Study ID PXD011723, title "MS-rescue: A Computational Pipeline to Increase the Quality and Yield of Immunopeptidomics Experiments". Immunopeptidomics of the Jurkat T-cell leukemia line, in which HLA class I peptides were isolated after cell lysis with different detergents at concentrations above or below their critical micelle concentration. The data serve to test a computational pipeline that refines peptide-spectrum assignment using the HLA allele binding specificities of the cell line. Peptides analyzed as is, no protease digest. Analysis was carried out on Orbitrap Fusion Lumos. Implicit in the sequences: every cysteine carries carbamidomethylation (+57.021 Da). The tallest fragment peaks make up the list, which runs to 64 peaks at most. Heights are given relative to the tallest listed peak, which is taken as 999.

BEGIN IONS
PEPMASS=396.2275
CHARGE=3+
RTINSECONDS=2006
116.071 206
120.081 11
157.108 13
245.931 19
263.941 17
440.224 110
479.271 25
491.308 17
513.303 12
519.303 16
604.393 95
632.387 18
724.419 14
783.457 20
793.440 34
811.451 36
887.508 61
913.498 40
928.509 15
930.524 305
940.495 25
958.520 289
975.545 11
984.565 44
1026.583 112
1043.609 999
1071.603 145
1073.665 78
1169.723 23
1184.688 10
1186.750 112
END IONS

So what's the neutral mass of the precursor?
Evaluating 3 × (m/z − 1.00728) gives 1185.661 Da.

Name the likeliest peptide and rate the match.
RPADKRSFIP [high, 99%]

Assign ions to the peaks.
116.07 y1; 440.22 b4; 724.42 b6; 811.45 b7; 958.52 b8; 1071.60 b9; 793.44 b7-H2O; 783.46 a7; 930.52 a8; 1043.61 a9; 519.30 int(KRSF); 120.08 F immonium

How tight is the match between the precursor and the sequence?
The expected m/z is 396.2279, making the error -1.0 ppm.

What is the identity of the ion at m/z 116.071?
m/z: 116.071 | Ion: y1 | Description: the last residue (P), charge 1+